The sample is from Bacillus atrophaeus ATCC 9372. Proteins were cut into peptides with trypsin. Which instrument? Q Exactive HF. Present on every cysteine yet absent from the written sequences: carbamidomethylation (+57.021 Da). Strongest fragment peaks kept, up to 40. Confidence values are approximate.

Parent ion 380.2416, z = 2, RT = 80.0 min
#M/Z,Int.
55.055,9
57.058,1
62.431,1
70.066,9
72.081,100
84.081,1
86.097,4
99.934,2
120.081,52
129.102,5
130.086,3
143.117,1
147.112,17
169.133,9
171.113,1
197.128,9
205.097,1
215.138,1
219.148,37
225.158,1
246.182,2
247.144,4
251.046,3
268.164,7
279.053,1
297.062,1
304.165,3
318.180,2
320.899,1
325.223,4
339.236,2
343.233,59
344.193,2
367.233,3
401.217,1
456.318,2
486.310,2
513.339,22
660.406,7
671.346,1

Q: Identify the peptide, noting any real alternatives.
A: VFGLPVK (high)

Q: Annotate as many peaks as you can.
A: 70.066 is imm P | 72.081 is imm V | 84.081 is imm K-NH3 | 86.097 is imm L/I | 120.081 is imm F | 129.102 is y1-H2O | 130.086 is y1-NH3 | 143.117 is internal-GL-CO | 147.112 is y1 | 169.133 is internal-PV-CO | 171.113 is internal-GL | 197.128 is internal-PV | 205.097 is internal-FG | 219.148 is a2 | 246.182 is y2 | 247.144 is b2 | 268.164 is internal-GLP | 304.165 is b3 | 318.180 is internal-FGL | 325.223 is y3-H2O | 343.233 is y3 | 367.233 is internal-GLPV | 456.318 is y4 | 513.339 is y5 | 660.406 is y6

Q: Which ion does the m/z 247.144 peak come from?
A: The annotation at m/z 247.144 is b2, which stands for the first 2 residues (VF), charge 1+.

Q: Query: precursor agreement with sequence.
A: m/z calculated: 380.2418. Resulting error: -0.5 ppm.

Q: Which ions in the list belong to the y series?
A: y1, y2, y3, y4, y5 and y6.

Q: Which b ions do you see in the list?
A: b2 and b3.